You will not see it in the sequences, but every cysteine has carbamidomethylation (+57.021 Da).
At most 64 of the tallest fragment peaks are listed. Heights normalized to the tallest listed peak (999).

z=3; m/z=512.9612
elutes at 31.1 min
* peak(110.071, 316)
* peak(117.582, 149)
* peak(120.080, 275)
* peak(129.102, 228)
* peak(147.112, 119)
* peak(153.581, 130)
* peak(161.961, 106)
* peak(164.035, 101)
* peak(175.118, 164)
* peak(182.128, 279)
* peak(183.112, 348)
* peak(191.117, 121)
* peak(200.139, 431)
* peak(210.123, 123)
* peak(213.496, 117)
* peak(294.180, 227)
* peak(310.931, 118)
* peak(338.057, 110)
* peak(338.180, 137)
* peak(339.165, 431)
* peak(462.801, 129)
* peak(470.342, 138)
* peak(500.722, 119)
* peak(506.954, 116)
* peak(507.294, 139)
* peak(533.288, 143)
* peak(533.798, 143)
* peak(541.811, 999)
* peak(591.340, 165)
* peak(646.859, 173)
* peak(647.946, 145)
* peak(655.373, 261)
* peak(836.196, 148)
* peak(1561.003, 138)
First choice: QVQVPGFRPGKAPR (prob. 0.90)
Theoretical neutral mass: 1535.8685 Da
Precursor error: -4.4 ppm
Matched intensity: 47%
From protein: Trigger factor (tig, A0A0K2G6S9)
Species: Nitrospira moscoviensis
Neutral mass: 1535.862 Da
Residues whose order the peaks leave open: Q1-V2, P5-P13
Fragment annotation: {"120.080": "immonium F", "175.118": "y1", "200.139": "a2", "210.123": "b2-18", "338.180": "b3-18", "339.165": "b3-17", "506.954": "p-18^3", "541.811": "y10^2", "591.340": "y11^2", "646.859": "y12-17^2", "655.373": "y12^2"}

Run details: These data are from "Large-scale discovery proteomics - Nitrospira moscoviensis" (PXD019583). Sampled organism(s): Nitrospira moscoviensis. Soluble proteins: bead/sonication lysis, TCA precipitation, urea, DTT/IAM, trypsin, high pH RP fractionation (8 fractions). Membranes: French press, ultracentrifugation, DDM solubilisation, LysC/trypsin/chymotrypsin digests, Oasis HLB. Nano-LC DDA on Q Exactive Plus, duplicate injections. Recorded for this sample: run type: fraction series; strain: M-1; genome: NZ_CP011801.1; material: cells; medium: NOB mineral salts medium with nitrite; setting: membrane bioreactor, steady state; extract: soluble protein fraction, high pH reversed-phase fractionated; fraction: high pH fraction 6. The peptides result from digestion with trypsin.